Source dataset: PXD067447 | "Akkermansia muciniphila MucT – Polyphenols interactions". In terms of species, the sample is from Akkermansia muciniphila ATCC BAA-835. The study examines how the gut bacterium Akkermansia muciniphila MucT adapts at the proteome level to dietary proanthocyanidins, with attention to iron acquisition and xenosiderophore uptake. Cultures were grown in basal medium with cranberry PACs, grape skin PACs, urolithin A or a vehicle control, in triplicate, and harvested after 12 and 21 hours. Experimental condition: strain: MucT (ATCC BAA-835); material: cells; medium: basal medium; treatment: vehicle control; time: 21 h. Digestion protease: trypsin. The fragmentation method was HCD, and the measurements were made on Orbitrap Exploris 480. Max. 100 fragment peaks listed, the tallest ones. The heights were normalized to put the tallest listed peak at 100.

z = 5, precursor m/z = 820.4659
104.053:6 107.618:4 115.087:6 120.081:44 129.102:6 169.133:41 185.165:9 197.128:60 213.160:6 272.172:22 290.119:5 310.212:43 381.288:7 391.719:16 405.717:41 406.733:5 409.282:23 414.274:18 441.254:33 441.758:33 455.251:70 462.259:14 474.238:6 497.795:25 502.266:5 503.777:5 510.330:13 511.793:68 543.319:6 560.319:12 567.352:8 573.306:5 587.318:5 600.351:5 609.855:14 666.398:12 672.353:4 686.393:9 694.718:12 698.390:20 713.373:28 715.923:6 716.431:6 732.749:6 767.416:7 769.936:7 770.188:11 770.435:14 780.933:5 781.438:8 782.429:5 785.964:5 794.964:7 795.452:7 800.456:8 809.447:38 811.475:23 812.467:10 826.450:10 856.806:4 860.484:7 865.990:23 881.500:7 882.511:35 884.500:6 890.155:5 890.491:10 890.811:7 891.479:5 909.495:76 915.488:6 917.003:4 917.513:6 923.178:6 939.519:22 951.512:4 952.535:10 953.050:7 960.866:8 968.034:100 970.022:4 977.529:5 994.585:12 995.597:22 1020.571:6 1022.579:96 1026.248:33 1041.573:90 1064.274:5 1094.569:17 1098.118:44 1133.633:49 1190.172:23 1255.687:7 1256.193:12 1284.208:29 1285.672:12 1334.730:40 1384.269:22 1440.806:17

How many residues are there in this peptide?
It has 38 residues.

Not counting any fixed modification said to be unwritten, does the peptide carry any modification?
No reportable modification.

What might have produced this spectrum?
VKHSGGFPVIPVIVTGMLALFGFLGYQILKDKEEPVAK - high

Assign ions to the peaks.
{"y17++": 968.034, "b10": 1022.579, "y18++": 1041.573, "b9": 909.495, "b9++": 455.251, "b10++": 511.793, "internal-PV": 197.128, "y20++": 1133.633, "y19++": 1098.118, "imm(F)": 120.081, "internal-PVI": 310.212, "internal-PV-CO": 169.133, "b8++": 405.717, "y24++": 1334.730, "y14++": 809.447, "y28+++": 1026.248, "y23++": 1284.208, "b7": 713.373, "y15++": 865.990, "y21++": 1190.172, "internal-VIPV": 409.282, "y16++": 939.519, "y25++": 1384.269, "y4": 414.274, "y26++": 1440.806, "y7-H2O++": 391.719, "b12++": 609.855, "internal-PVIVT": 510.330, "y22++ isotope": 1256.193, "b11++": 560.319, "b13++": 666.398, "y18+++": 694.718, "a10": 994.585, "y24+++ isotope": 890.491, "b19++": 952.535, "internal-VI-CO": 185.165, "y7": 800.456, "y13++ isotope": 781.438, "internal-PVIVTG": 567.352, "y26+++": 960.866, "b16++": 794.964, "b17++": 860.484, "a9": 881.500, "y22++": 1255.687, "y8": 915.488, "b14++ isotope": 716.431, "y25+++": 923.178, "b14++": 715.923, "internal-VI": 213.160, "y1-H2O": 129.102, "imm(M)": 104.053, "y5": 543.319, "y24+++": 890.155, "b9-H2O": 891.479, "y7-H2O": 782.429, "y13++": 780.933, "internal-TGM": 290.119, "b16-H2O++": 785.964, "y6": 672.353}

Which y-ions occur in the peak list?
y4, y5, y6, y7, y8, y13, y14, y15, y16, y17, y18, y19, y20, y21, y22, y23, y24, y25, y26 and y28.

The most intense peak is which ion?
m/z 968.034, ion y17++, the last 17 residues (GFLGYQILKDKEEPVAK), charge 2+.